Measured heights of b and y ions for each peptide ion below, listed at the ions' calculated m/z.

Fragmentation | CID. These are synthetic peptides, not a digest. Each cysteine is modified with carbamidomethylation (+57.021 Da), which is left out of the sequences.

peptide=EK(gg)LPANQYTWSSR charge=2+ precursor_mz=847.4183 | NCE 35
349.183 -- 7 y3
372.188 -- 8 b2
384.206 -- 1 b6^2+
485.272 -- 29 b3
535.262 -- 9 y4
605.286 -- 4 y10^2+
636.310 -- 13 y5
653.362 -- 2 b5
661.828 -- 9 y11^2+
767.405 -- 1 b6
782.897 -- 4 y12^2+
799.373 -- 11 y6
895.463 -- 2 b7
927.432 -- 7 y7
1041.475 -- 10 y8
1058.526 -- 2 b8
1112.512 -- 2 y9
1159.574 -- 2 b9
1209.565 -- 100 y10
1322.649 -- 17 y11
1345.654 -- 3 b10

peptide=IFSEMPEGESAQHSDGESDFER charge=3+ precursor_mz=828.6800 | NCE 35
261.160 -- 2 b2
348.192 -- 2 b3
451.230 -- 2 y3
477.234 -- 2 b4
608.275 -- 6 b5
653.289 -- 1 y5
689.287 -- 1 y12^2+
722.314 -- 1 b13^2+
732.803 -- 4 y13^2+
765.830 -- 1 b14^2+
782.332 -- 1 y6
797.324 -- 3 y14^2+
839.353 -- 3 y7
890.356 -- 2 y16^2+
891.392 -- 1 b8
938.883 -- 100 y17^2+
1004.403 -- 19 y18^2+
1017.405 -- 1 b19^2+
1041.412 -- 2 y9
1068.924 -- 9 y19^2+
1112.440 -- 70 y20^2+
1178.471 -- 1 y10
1185.974 -- 5 y21^2+

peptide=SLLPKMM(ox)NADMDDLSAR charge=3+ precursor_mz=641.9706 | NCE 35
201.123 -- 6 b2
314.207 -- 12 b3
333.188 -- 4 y3
404.187 -- 1 y7^2+
446.272 -- 3 y4
461.700 -- 2 y8^2+
466.241 -- 1 b8^2+
501.759 -- 4 b9^2+
554.240 -- 3 y10^2+
559.273 -- 6 b10^2+
561.299 -- 6 y5
624.793 -- 12 b11^2+
627.758 -- 2 y11^2+
676.326 -- 11 y6
682.306 -- 3 b12^2+
739.820 -- 2 b13^2+
757.326 -- 2 y13^2+
796.362 -- 6 b14^2+
805.852 -- 100 y14^2+
807.367 -- 26 y7
817.431 -- 1 b7
839.878 -- 2 b15^2+
862.394 -- 32 y15^2+
922.393 -- 8 y8
993.431 -- 2 y9
1002.511 -- 1 b9

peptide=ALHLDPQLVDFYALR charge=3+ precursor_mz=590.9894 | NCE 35
175.119 -- 2 y1
288.203 -- 8 y2
335.190 -- 2 y5^2+
359.240 -- 14 y3
388.208 -- 8 b7^2+
392.703 -- 3 y6^2+
435.271 -- 2 b4
442.237 -- 10 y7^2+
444.751 -- 50 b8^2+
494.285 -- 100 b9^2+
498.779 -- 7 y8^2+
522.303 -- 25 y4
550.298 -- 6 b5
551.798 -- 35 b10^2+
562.809 -- 2 y9^2+
611.335 -- 13 y10^2+
625.332 -- 28 b11^2+
669.372 -- 21 y5
706.864 -- 19 b12^2+
742.383 -- 21 b13^2+
775.410 -- 12 b7
784.399 -- 63 y6
798.925 -- 14 b14^2+
883.467 -- 18 y7
888.494 -- 21 b8
987.562 -- 2 b9
996.551 -- 3 y8
1102.589 -- 2 b10

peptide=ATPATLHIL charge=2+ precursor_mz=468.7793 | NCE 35
173.092 -- 3 b2
298.692 -- 2 y5^2+
382.737 -- 100 y7^2+
596.377 -- 2 y5
764.466 -- 11 y7

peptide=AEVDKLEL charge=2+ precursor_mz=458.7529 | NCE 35
132.102 -- 3 y1
201.087 -- 49 b2
261.145 -- 3 y2
272.142 -- 1 b5^2+
300.155 -- 9 b3
358.713 -- 6 y6^2+
374.229 -- 2 y3
393.206 -- 12 b7^2+
415.182 -- 3 b4
423.234 -- 2 y7^2+
502.324 -- 3 y4
543.277 -- 3 b5
617.350 -- 33 y5
656.361 -- 8 b6
716.419 -- 100 y6
785.404 -- 39 b7